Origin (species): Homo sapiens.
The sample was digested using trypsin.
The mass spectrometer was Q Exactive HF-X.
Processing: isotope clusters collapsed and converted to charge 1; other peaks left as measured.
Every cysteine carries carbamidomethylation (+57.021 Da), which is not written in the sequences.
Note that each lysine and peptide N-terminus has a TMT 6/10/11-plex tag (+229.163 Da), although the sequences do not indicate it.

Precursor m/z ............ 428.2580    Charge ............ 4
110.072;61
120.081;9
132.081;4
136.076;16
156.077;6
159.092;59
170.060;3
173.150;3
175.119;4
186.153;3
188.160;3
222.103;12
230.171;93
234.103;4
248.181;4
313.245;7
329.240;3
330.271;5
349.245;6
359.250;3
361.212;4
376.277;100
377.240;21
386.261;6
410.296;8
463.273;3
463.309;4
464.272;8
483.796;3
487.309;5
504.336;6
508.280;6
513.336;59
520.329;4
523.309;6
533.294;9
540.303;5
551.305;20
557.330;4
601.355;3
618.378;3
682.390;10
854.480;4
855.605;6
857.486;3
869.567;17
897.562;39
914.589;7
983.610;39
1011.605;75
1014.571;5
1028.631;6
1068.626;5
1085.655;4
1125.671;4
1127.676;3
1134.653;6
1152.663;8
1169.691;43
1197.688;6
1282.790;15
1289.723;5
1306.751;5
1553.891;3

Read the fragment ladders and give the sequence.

Precursor record: m/z 428.2580 | charge 4+ | neutral mass 1709.003 Da.

b ions read from the N-terminal end; the starting point is a proton (1.007):
b1 377.240: +376.233 = F with the terminal +229.16
b2 540.303: +163.063 = Y
b3 897.562: +357.259 = K(+229.16)
b4 1011.605: +114.043 = N
b5 1197.688: +186.083 = W
The gap from the last b ion to the whole peptide (MH+, less water) is 494.31, which corresponds to a gap that may be H + K(+229.16) (this step gives no order)

So far the sequence reads FYKNW[494.31], with masses in place of the unread parts.

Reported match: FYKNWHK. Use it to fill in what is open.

494.31: HK[TMT6plex], 494.317 by calculation
Its calculated mass is 1709.002 Da, and the precursor gives 1709.003.

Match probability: 99%
Assigned peaks:
376.277	y1
230.171	tag ion
1011.605	b4
110.072	immonium H
159.092	immonium W
513.336	y2
1169.691	a5
897.562	b3
983.610	a4
377.240	b1
869.567	a3
136.076	immonium Y
682.390	y3-NH3
120.081	immonium F
1197.688	b5
349.245	a1
540.303	b2
359.250	y1-NH3